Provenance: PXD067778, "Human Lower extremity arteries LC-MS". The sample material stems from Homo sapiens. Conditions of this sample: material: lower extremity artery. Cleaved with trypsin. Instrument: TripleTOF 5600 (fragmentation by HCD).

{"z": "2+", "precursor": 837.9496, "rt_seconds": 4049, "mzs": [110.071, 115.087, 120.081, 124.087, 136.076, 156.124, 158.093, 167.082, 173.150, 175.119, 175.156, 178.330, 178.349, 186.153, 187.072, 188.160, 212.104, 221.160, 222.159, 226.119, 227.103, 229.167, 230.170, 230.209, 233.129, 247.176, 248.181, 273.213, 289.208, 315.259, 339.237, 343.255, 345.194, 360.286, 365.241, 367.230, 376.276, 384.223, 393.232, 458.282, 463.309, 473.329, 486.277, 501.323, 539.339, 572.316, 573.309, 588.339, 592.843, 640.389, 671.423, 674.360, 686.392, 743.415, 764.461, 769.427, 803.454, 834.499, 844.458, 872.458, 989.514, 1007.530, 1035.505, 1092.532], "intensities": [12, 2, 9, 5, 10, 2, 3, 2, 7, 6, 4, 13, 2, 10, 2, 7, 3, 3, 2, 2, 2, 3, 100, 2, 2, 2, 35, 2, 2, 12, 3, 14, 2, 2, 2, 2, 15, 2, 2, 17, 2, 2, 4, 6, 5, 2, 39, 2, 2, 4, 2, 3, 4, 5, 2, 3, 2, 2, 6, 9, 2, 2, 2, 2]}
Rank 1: (tmt)-LDDIGEYTYK(tmt)
Confidence: 0.90
Not ruled out: none found
Elemental formula: C71[13C]8H121N13[15N]2O24
Monoisotopic mass: 1673.8918 Da
Mass error: -4.3 ppm
Explained intensity: 56%
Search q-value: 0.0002
Protein's organism: Homo sapiens
Order not shown by the fragments: none
Assigned peaks: imm(Y) at 136.076 | whole tag at 230.170 | a1 at 315.259 | b1 at 343.255 | y1 at 376.276 | b2 at 458.282 | y2 at 539.339 | b3 at 573.309 | y3 at 640.389 | b4 at 686.392 | b5 at 743.415 | y4 at 803.454 | a6 at 844.458 | b6 at 872.458 | y6 at 989.514